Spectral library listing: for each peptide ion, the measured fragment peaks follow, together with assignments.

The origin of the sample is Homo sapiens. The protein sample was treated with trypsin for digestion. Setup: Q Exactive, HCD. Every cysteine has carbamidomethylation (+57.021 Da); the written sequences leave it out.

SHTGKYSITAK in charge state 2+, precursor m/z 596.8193
> (225.098, 100.00) [b2]
> (968.538, 52.44) [y9]
> (587.813, 30.57) [precursor-H2O++]
> (867.490, 30.10) [y8]
> (129.102, 27.15) [y1-H2O]
> (147.112, 18.12) [y1]
> (326.145, 18.10) [b3]
> (110.071, 15.23) [imm. H]
> (218.150, 15.23) [y2]
> (208.071, 15.04)
> (319.197, 14.39) [y3]
> (197.103, 12.27) [a2]
> (682.375, 10.85) [y6]
> (130.086, 9.69) [y1-NH3]
> (264.109, 9.56)
> (544.298, 9.22) [y10-H2O++]
> (950.528, 9.04) [y9-H2O]
> (519.313, 8.07) [y5]
> (553.303, 7.99) [y10++]
> (195.087, 6.96)
> (570.293, 6.96)
> (566.311, 6.67)
> (581.781, 6.53)
> (650.348, 6.29)
> (267.109, 5.90)
> (167.092, 5.69)
> (308.135, 5.01) [b3-H2O]
> (239.113, 4.89) [int(HT)]
> (632.338, 4.74)
> (578.807, 4.71)
> (822.434, 4.53)
> (244.166, 4.44)
> (166.061, 4.15)
> (656.315, 4.01) [b6-H2O]
> (1080.613, 3.94)
> (751.396, 3.94)
> (1046.528, 3.68) [b10]
> (761.356, 3.63) [b7]
> (200.139, 3.58) [y2-H2O]
> (874.441, 3.53) [b8]
> (432.281, 3.49) [y4]
> (179.092, 3.44)
> (975.486, 3.35) [b9]
> (721.388, 3.13)
> (1028.518, 3.11) [b10-H2O]
> (957.479, 3.09) [b9-H2O]
> (207.087, 3.02) [b2-H2O]
> (578.312, 2.92)
> (804.423, 2.89)
> (152.081, 2.79)
> (537.267, 2.78)
> (514.762, 2.74) [b10-H2O++]
> (467.188, 2.71)
> (856.429, 2.70) [b8-H2O]
> (511.260, 2.66) [b5]
> (849.484, 2.65) [y8-H2O]
> (474.250, 2.48)
> (674.326, 2.45) [b6]
> (159.091, 2.42)
> (423.727, 2.35)
> (107.613, 1.95)
> (968.425, 1.42)
> (450.237, 1.39) [int(TGKY)]
> (870.474, 1.33)
Match confidence: very strong

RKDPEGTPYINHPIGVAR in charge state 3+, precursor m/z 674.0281
> (612.381, 100.00) [y6]
> (400.229, 40.75) [b3]
> (668.352, 29.64) [precursor-NH3+++]
> (863.482, 28.74) [y8]
> (1271.634, 26.51) [b11]
> (110.071, 26.46) [imm. H]
> (749.439, 18.99) [y7]
> (810.926, 16.96) [y15++]
> (704.848, 16.76) [b12++]
> (618.845, 14.05) [y11++]
> (1044.508, 13.05) [b9]
> (690.853, 12.79)
> (784.393, 11.18) [b7]
> (306.695, 10.12) [y6++]
> (1236.683, 9.82) [y11]
> (402.245, 9.30) [y4]
> (375.224, 8.89) [y7++]
> (522.758, 8.37) [b9++]
> (129.101, 8.11)
> (175.119, 8.07) [y1]
> (976.567, 7.96) [y9]
> (1157.592, 7.24) [b10]
> (515.329, 6.77) [y5]
> (636.320, 6.65) [b11++]
> (508.761, 6.35)
> (513.753, 5.50) [b9-H2O++]
> (261.123, 5.34) [int(PY)]
> (682.342, 5.20)
> (1129.597, 5.04) [a10]
> (802.413, 5.02) [y15-NH3++]
> (766.382, 4.86) [b7-H2O]
> (626.327, 4.77) [b5]
> (171.149, 4.75)
> (441.227, 4.64) [b8++]
> (668.025, 4.58) [precursor-H2O+++]
> (1139.628, 4.50) [y10]
> (1408.685, 4.02) [b12]
> (1148.506, 4.02)
> (579.300, 3.99) [b10++]
> (565.303, 3.99)
> (383.695, 3.84) [b7-H2O++]
> (696.341, 3.81) [b12-NH3++]
> (625.313, 3.64)
> (1016.512, 3.61) [a9]
> (432.216, 3.60)
> (233.128, 3.57) [int(PY-CO)]
> (854.400, 3.57)
> (366.218, 3.50)
> (314.170, 3.30)
> (432.250, 3.25) [y8++]
> (740.361, 3.14)
> (231.097, 3.13)
> (756.398, 3.09) [a7]
> (415.219, 3.05)
> (252.108, 3.03) [int(NH)]
> (1243.637, 2.99) [a11]
> (183.149, 2.96)
> (199.107, 2.93) [int(TP)]
> (488.788, 2.90) [y9++]
> (246.156, 2.86) [y2]
> (1174.615, 2.85)
> (610.333, 2.69) [y11-NH3++]
> (846.457, 2.63) [y8-NH3]
> (874.450, 2.58)
Match confidence: very strong

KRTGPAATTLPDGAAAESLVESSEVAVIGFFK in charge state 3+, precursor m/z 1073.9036
> (1312.677, 100.00) [y12]
> (1411.744, 71.92) [y13]
> (1183.635, 62.01) [y11]
> (997.579, 59.62) [b10]
> (848.435, 56.98) [b18++]
> (498.270, 51.71) [y4]
> (904.976, 46.48) [b19++]
> (954.509, 44.85) [b20++]
> (611.355, 44.46)
> (129.102, 38.57) [y1-H2O]
> (839.430, 38.23) [b18-H2O++]
> (804.920, 37.52) [b17++]
> (226.119, 37.43) [int(GPA)]
> (1096.606, 34.45) [y10]
> (120.081, 32.35) [imm. F]
> (1418.723, 32.25)
> (704.879, 31.47) [b15++]
> (781.460, 31.27) [y7]
> (740.398, 30.86) [b16++]
> (895.973, 30.32) [b19-H2O++]
> (136.076, 26.93)
> (1611.866, 26.27) [y15]
> (880.529, 22.36) [y8]
> (1019.033, 22.03) [b21++]
> (710.423, 21.62) [y6]
> (1732.891, 21.46)
> (916.508, 21.14)
> (1009.570, 20.39) [y9]
> (1299.626, 19.90)
> (147.113, 19.79) [y1]
> (1209.660, 19.15) [b12]
> (268.165, 18.36)
> (890.982, 17.33)
> (284.172, 16.93)
> (785.464, 16.65)
> (133.043, 16.31)
> (669.365, 16.16) [b14++]
> (339.202, 15.95)
> (1356.158, 15.58)
> (229.118, 15.38) [int(VE)]
> (169.133, 15.01)
> (1220.615, 14.99)
> (1305.680, 14.84)
> (1200.560, 14.79)
> (1524.822, 14.49) [y14]
> (1731.885, 14.44)
> (197.128, 14.33)
> (612.262, 14.16)
> (1141.039, 13.98)
> (251.102, 13.87)
> (1203.615, 13.66)
> (1298.618, 13.44)
> (110.071, 13.29)
> (1337.723, 13.28) [b14]
> (1173.041, 12.98)
> (1320.664, 12.90)
> (201.123, 12.61) [int(SL)]
> (1170.581, 12.60) [b24++]
> (710.224, 12.51)
> (969.585, 12.32) [a10]
> (341.145, 12.23) [int(PDGA)]
> (1285.153, 12.15)
> (1199.551, 12.15)
> (1255.641, 12.08) [b26++]
Match confidence: very strong

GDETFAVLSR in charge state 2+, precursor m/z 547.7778
> (545.339, 100.00) [y5]
> (692.407, 93.75) [y6]
> (793.455, 53.96) [y7]
> (474.303, 44.31) [y4]
> (375.235, 36.01) [y3]
> (173.056, 33.64) [b2]
> (127.050, 20.36)
> (102.055, 20.12) [imm. E]
> (262.151, 17.94) [y2]
> (175.119, 16.25) [y1]
> (120.081, 14.53) [imm. F]
> (302.098, 12.87) [b3]
> (385.135, 12.17) [b4-H2O]
> (145.061, 12.09) [a2]
> (922.497, 11.65) [y8]
> (213.087, 11.42) [int(ET-H2O)]
> (231.097, 9.86) [int(ET)]
> (129.102, 8.18)
> (904.487, 7.67) [y8-H2O]
> (221.128, 6.96) [int(TF-CO)]
> (403.144, 6.68) [b4]
> (104.053, 6.49)
> (358.208, 6.29) [y3-NH3]
> (367.124, 6.24)
> (200.139, 5.80)
> (185.091, 5.75)
> (245.124, 5.70) [y2-NH3]
> (101.071, 5.46)
> (245.076, 4.90) [int(DE)]
> (360.155, 4.82)
> (868.455, 4.33)
> (284.087, 4.32) [b3-H2O]
> (249.123, 4.26) [int(TF)]
> (342.145, 4.22)
> (431.192, 4.07)
> (282.108, 3.88)
> (504.209, 3.86)
> (328.114, 3.85) [int(DET-H2O)]
> (320.160, 3.82) [int(TFA)]
> (147.113, 3.80)
> (219.113, 3.80) [int(FA)]
> (339.130, 3.80)
> (487.180, 3.78)
> (357.140, 3.76)
> (532.202, 3.73) [b5-H2O]
> (346.123, 3.68) [int(DET)]
> (136.076, 3.57)
> (606.324, 3.40)
> (318.181, 3.37) [int(FAV)]
> (173.092, 3.32)
> (203.102, 3.22) [int(ET-CO)]
> (314.149, 3.14)
> (158.092, 3.04) [y1-NH3]
> (110.071, 3.00)
> (274.103, 2.98) [a3]
> (130.086, 2.92)
> (358.123, 2.87)
> (914.386, 2.80)
> (275.102, 2.79)
> (304.161, 2.75)
> (130.050, 2.72)
> (530.263, 2.67)
> (775.445, 2.66) [y7-H2O]
> (320.125, 2.63)
Match confidence: very strong